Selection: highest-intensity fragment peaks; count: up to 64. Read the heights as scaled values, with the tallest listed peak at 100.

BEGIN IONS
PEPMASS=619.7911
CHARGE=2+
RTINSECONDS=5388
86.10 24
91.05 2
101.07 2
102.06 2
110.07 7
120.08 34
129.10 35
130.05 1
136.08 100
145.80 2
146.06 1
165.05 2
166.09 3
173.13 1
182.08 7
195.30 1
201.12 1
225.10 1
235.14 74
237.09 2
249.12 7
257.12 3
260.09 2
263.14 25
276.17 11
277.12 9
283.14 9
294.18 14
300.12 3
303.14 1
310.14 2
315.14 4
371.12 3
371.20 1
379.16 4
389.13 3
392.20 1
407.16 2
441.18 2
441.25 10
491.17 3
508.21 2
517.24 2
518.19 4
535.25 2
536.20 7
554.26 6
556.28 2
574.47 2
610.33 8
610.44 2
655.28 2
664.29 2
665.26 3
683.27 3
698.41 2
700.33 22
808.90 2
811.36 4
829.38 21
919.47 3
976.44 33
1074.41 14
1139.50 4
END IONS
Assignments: 166.09 -> y1; 294.18 -> y2; 441.25 -> y3; 556.28 -> y4; 700.33 -> y6; 829.38 -> y7; 976.44 -> y8; 1139.50 -> y9; 263.14 -> b2; 276.17 -> y2-18; 811.36 -> y7-18; 392.20 -> b3-18; 235.14 -> a2; 249.12 -> FE-28 internal; 260.09 -> GSD internal; 277.12 -> FE internal; 389.13 -> EGSD internal; 407.16 -> GSDF internal; 102.06 -> Imm-E; 120.08 -> Imm-F; 136.08 -> Imm-Y
Best hit: VYFEGSDFKF
Match confidence: confident, 99%
Competing matches: none
Modified residues: none | Chemical formula: C61H79N11O17 | Precursor mass error: +1.7 ppm | Explained intensity: 67% | Bonds covered: 8 of 9 | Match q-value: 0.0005 | Protein: Protein SHQ1 homolog (SHQ1, Q6PI26) | Protein positions: 31-40 | Species: Homo sapiens

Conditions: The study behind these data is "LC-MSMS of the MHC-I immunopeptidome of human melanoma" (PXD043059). The sample derives from Homo sapiens. Conditions of this sample: extract: MHC class I immunoprecipitated peptides. Measurement was carried out with no protease digestion. Spectra were acquired on orbitrap.